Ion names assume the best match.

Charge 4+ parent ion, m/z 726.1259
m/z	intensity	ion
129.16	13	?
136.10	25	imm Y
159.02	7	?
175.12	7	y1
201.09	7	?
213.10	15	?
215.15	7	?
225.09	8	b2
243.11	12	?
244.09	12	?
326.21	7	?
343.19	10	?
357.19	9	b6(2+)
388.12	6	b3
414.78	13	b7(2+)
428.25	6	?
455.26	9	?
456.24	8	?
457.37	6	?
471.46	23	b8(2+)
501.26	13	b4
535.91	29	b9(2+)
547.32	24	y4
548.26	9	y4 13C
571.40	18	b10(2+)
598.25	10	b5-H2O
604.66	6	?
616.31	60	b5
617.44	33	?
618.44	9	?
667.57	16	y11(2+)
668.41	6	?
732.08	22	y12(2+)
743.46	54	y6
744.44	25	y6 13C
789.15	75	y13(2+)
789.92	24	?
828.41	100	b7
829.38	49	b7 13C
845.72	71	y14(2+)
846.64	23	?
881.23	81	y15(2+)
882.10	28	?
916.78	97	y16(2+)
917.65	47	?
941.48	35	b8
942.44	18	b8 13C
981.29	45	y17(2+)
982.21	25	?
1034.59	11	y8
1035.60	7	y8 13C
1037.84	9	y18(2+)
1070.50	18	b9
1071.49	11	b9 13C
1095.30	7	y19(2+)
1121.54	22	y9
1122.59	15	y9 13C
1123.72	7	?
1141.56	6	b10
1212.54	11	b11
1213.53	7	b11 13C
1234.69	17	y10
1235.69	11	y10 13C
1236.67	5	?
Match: HSYLDPDLEAAINEVLSYKPVPFQR 0.99
Modifications: none
Error: +1.3 ppm
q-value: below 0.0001
Measured neutral mass: 2900.474 Da

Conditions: Origin (species): Mus musculus. Conditions of this sample: strain: TX1072 female embryonic stem cell line or derived clone; material: embryonic stem cell nuclear extract; extract: anti-FLAG immunoprecipitation, on-bead digest. Cleavage enzyme: trypsin. Spectra were recorded on Orbitrap Fusion using HCD fragmentation. Fragments were measured at unit resolution, so match them within 0.5 m/z.